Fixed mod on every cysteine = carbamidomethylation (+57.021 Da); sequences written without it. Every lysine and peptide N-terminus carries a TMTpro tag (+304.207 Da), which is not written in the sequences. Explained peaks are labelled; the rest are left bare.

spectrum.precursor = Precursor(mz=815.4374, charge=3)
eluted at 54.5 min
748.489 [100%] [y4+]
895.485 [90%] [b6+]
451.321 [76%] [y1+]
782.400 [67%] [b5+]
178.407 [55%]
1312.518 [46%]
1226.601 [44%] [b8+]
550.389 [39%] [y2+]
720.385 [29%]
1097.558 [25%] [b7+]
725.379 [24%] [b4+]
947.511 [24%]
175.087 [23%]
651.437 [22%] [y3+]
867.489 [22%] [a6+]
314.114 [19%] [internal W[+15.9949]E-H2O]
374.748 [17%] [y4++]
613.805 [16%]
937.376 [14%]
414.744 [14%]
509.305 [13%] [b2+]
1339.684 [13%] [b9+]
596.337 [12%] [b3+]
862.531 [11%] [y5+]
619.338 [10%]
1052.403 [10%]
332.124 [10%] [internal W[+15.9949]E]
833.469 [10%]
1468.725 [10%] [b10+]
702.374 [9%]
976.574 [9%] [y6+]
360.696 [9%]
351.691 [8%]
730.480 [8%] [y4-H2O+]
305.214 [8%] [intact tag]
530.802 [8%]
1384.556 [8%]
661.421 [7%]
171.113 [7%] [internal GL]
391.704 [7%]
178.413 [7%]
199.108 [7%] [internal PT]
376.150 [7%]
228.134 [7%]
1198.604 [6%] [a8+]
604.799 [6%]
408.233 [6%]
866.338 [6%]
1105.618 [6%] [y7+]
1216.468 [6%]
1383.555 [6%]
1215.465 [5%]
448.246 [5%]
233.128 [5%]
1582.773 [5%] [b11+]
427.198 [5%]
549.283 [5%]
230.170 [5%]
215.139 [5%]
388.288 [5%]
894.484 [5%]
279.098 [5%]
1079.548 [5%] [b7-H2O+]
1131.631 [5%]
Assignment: GFSEGLW[+15.9949]EIENNPTVK (90%)
Modified residues: oxidation on W7
Chemical formula: C98[13C]14H172N22[15N]4O34
Intensity explained: 62%
Source protein: Hepatoma-derived growth factor (HDGF, P51858)
Protein positions: 81-96
Organism: Homo sapiens
Precursor neutral mass: 2443.290 Da
Order taken from the database: G1-F2

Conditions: The origin of the sample is Homo sapiens. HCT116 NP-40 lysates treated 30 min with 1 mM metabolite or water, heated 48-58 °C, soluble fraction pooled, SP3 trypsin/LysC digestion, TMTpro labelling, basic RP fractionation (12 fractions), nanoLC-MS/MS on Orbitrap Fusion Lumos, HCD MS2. The sample: strain: HCT116; material: cell lysate; extract: soluble fraction after 48-58 °C heat gradient; multiplexed treatments: water control, O-acetyl-ADP-ribose, ADP-ribose, nicotinamide, NAD, AMP (1 mM each). Proteolytic enzyme: trypsin. The fragmentation method was HCD, and the measurements were made on Orbitrap Fusion Lumos.